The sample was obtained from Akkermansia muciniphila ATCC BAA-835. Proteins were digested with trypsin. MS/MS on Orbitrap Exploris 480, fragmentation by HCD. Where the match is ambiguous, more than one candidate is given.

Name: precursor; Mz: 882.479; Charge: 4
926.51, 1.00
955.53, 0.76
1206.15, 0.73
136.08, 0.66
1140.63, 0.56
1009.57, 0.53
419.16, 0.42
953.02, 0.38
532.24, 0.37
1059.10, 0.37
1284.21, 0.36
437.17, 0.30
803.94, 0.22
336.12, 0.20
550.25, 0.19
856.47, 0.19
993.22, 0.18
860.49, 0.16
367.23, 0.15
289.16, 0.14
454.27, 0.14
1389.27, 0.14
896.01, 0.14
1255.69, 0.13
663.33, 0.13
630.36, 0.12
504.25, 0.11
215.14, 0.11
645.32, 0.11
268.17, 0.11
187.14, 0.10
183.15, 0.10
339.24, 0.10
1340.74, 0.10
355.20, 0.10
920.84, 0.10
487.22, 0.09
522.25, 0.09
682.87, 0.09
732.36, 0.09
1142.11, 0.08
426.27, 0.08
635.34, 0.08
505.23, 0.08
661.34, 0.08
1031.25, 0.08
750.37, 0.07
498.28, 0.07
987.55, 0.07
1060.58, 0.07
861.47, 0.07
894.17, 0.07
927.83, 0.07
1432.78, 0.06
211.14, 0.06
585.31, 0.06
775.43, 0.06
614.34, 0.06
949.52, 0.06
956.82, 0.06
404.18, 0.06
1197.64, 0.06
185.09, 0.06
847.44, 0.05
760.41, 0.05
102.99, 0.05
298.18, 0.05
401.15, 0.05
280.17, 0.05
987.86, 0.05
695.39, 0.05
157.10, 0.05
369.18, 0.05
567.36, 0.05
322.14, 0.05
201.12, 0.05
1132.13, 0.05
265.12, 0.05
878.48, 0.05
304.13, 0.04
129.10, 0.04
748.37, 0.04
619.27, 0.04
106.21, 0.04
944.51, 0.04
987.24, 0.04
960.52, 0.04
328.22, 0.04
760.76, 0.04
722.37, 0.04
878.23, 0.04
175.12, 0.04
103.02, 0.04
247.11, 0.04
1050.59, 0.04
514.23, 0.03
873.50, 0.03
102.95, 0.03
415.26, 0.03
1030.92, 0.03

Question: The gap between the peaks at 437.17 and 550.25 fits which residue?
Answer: The peaks are 113.08 apart, matching leucine or isoleucine (L/I) with residue mass 113.08.

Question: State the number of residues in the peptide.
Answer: The peptide is 33 residues long.

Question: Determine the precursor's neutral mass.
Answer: Evaluating 4 × (m/z − 1.00728) gives 3525.887 Da.

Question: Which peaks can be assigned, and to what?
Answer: [(175.12, "y1 +R"), (289.16, "y2 +N"), (630.36, "y5 +IVE"), (614.34, "y11++"), (682.87, "y12++ +H"), (775.43, "y14++ +GK"), (803.94, "y15++ +G"), (860.49, "y16++ +L"), (896.01, "y17++ +A"), (953.02, "y18++ +N"), (1009.57, "y19++ +L"), (1059.10, "y20++ +V"), (1140.63, "y21++ +Y"), (760.76, "y21+++"), (1206.15, "y22++ +M"), (1255.69, "y23++ +V"), (1284.21, "y24++ +G"), (856.47, "y24+++"), (1340.74, "y25++ +L"), (894.17, "y25+++"), (1389.27, "y26++ +P"), (926.51, "y26+++"), (1432.78, "y27++ +S"), (955.53, "y27+++"), (993.22, "y28+++ +L"), (1030.92, "y29+++ +L"), (336.12, "b3 +DGY"), (437.17, "b4 +T"), (550.25, "b5 +L"), (663.33, "b6 +L"), (750.37, "b7 +S"), (944.51, "y18-NH3++"), (1050.59, "y20-NH3++"), (1132.13, "y21-NH3++"), (1197.64, "y22-NH3++"), (419.16, "b4-H2O"), (532.24, "b5-H2O"), (645.32, "b6-H2O"), (732.36, "b7-H2O"), (522.25, "a5"), (635.34, "a6"), (722.37, "a7"), (878.23, "precursor-NH3++++"), (129.10, "int(GV-CO)"), (157.10, "int(GV)"), (183.15, "int(PL-CO)"), (185.09, "int(SP)"), (187.14, "int(TL-CO)"), (201.12, "int(LS)"), (211.14, "int(PL)"), (215.14, "int(TL)"), (247.11, "int(YT-H2O)"), (265.12, "int(YT)"), (268.17, "int(PLG)"), (280.17, "int(LSP-H2O)"), (298.18, "int(LSP)"), (304.13, "int(GYT-H2O)"), (322.14, "int(GYT)"), (328.22, "int(TLL)"), (355.20, "int(SPLG)"), (367.23, "int(PLGV)"), (415.26, "int(TLLS)"), (498.28, "int(PLGVM)"), (661.34, "int(PLGVMY)"), (136.08, "Imm-Y"), (878.48, "precursor-NH3++++ isotope"), (1031.25, "y29+++ isotope")]

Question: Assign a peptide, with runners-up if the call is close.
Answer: DGYTLLSPLGVMYVLNALGGKHGIGRVDIVENR [almost certain]